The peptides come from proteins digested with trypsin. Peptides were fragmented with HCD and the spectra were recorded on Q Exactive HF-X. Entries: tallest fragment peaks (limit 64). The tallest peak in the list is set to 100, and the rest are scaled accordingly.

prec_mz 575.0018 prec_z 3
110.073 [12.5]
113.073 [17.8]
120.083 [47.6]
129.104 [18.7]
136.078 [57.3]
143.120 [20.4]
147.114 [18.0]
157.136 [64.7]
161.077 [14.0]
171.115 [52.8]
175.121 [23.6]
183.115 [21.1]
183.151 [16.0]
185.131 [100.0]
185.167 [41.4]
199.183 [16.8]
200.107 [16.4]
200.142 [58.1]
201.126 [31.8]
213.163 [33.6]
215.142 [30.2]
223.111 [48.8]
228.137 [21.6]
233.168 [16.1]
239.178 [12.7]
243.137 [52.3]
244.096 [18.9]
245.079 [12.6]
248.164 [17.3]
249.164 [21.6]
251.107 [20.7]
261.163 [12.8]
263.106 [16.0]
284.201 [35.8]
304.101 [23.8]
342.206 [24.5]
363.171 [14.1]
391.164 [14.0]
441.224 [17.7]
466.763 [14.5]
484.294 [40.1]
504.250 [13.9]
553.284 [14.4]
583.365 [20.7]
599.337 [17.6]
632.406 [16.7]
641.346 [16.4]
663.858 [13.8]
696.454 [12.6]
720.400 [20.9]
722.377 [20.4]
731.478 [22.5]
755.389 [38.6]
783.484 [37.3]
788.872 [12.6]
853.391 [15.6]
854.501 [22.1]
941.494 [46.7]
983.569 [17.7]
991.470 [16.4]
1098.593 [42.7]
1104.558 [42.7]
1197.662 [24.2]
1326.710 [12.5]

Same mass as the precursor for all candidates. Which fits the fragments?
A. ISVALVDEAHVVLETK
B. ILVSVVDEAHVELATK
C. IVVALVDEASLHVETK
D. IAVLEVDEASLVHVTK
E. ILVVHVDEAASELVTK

D (IAVLEVDEASLVHVTK).

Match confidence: near certain, 99%
Ion assignments: 185.131 is b2, 157.136 is a2, 1098.593 is y10, 484.294 is y4, 783.484 is y7, 284.201 is b3, 342.206 is int(VLE), 1197.662 is y11, 720.400 is y13++, 583.365 is y5, 129.104 is y1-H2O, 147.114 is y1, 983.569 is y9, 599.337 is y11++, 248.164 is y2, 663.858 is y12++, 696.454 is y6, 110.073 is imm(H), 1326.710 is y12